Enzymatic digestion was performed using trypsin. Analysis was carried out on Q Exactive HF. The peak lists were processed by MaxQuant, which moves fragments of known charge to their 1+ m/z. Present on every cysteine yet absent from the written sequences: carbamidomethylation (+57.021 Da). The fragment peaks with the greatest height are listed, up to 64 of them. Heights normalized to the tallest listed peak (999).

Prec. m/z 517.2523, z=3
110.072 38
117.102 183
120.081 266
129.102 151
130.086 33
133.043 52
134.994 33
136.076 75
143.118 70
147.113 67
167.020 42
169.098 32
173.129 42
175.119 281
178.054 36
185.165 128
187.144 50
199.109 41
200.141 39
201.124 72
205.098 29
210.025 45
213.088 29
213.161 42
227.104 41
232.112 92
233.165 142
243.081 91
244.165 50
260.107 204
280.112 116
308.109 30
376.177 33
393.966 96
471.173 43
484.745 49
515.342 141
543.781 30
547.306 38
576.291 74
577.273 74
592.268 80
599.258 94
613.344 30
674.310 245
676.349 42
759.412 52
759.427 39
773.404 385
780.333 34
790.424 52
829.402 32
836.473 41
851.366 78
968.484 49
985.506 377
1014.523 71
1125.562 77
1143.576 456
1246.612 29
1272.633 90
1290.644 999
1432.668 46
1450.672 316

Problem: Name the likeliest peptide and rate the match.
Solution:
1) VCFGTPEEDALRR, 0.99

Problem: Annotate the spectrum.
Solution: 175.119 y1; 515.342 y4; 759.412 y6; 985.506 y8; 543.781 y9(2+); 1143.576 y10; 1290.644 y11; 1450.672 y12; 260.107 b2; 613.344 y5-NH3; 968.484 y8-NH3; 484.745 y8-NH3(2+); 1125.562 y10-H2O; 1272.633 y11-H2O; 1432.668 y12-H2O; 232.112 a2; 199.109 internal TP; 205.098 internal FG; 227.104 internal PE; 280.112 internal CF-CO; 308.109 internal CF; 471.173 internal PEED; 120.081 imm(F); 133.043 imm(C(cam))

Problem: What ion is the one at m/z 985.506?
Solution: The signal at m/z 985.506 corresponds to y8, namely the last 8 residues (PEEDALRR), charge 1+.

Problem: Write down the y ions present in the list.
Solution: y1, y4, y6, y8, y9, y10, y11 and y12.